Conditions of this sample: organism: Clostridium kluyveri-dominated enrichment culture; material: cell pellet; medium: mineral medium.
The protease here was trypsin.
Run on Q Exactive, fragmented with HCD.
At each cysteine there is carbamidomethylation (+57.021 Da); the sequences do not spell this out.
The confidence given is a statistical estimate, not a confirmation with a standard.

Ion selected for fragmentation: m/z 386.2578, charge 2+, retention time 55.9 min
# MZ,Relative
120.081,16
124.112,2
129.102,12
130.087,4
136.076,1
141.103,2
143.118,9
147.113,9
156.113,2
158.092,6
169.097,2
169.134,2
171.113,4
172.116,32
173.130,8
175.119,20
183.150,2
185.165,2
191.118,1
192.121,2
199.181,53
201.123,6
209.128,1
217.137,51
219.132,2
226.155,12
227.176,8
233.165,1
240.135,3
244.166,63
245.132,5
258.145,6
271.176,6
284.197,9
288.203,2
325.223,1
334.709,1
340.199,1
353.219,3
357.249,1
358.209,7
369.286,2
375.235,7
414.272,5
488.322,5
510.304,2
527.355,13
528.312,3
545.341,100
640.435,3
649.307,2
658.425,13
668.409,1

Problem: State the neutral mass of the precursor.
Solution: 770.501 Da. Working: subtract the proton mass 1.00728 from the m/z, then multiply by 2.

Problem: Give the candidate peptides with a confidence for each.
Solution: LIGISIR
Chance of being right: 0.99
Next best: n/a

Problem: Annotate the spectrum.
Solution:
- internal IG-CO, 143.118
- y1-NH3, 158.092
- internal IG, 171.113
- internal IS-CO, 173.130
- y1, 175.119
- a2, 199.181
- internal IS, 201.123
- b2, 227.176
- internal GIS-H2O, 240.135
- internal GIS, 258.145
- y2-NH3, 271.176
- b3, 284.197
- y2, 288.203
- y3-NH3, 358.209
- y3, 375.235
- y4, 488.322
- y5-NH3, 528.312
- y5, 545.341
- y6, 658.425

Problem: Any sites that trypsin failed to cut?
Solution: None were missed.

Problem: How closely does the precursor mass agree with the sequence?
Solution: -0.5 ppm, based on a calculated m/z of 386.2580.

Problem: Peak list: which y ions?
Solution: y1, y2, y3, y4, y5 and y6.